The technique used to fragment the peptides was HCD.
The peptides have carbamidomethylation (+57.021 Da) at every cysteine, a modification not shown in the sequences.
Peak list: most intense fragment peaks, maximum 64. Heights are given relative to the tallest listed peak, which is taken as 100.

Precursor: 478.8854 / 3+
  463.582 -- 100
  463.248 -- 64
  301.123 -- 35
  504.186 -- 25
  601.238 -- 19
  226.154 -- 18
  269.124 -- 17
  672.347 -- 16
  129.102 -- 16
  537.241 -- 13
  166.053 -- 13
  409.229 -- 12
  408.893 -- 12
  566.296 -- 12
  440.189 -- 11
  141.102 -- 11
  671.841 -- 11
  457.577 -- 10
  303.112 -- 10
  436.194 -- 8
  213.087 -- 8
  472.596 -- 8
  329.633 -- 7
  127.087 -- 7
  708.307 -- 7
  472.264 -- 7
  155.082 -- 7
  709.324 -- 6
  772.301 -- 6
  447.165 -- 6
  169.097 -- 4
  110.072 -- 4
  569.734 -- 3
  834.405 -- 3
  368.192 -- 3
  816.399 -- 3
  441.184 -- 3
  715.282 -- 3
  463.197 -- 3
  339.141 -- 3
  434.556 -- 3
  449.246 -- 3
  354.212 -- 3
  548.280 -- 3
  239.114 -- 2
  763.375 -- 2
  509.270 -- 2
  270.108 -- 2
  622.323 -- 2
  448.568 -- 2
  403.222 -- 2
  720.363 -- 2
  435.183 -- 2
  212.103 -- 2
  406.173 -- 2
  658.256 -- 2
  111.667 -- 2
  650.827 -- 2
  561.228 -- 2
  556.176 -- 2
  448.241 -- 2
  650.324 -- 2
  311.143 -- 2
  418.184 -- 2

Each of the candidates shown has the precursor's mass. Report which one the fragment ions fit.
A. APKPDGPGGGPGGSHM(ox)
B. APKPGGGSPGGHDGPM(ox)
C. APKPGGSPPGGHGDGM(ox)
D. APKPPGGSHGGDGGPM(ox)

The answer is A. Ion matches (b and y): 17 for A, 3 for B, 3 for C and 3 for D.

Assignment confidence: 0.99
Interpreted peaks: imm H 110.072 | a2 141.102 | y1 166.053 | b2 169.097 | internal GPG 212.103 | y2-CH4SO 239.114 | y6-CH4SO++ 269.124 | internal PDG 270.108 | y6++ 301.123 | y2 303.112 | y7++ 329.633 | internal GGSH 339.141 | y10++ 435.183 | internal PGGSH 436.194 | y5-CH4SO 440.189 | y4 447.165 | y5 504.186 | b5 509.270 | y6-CH4SO 537.241 | b6-H2O 548.280 | b6 566.296 | y13++ 569.734 | y6 601.238 | y7 658.256 | y9-CH4SO 708.307 | y8 715.282 | b8 720.363 | y9 772.301 | b10-H2O 816.399 | b10 834.405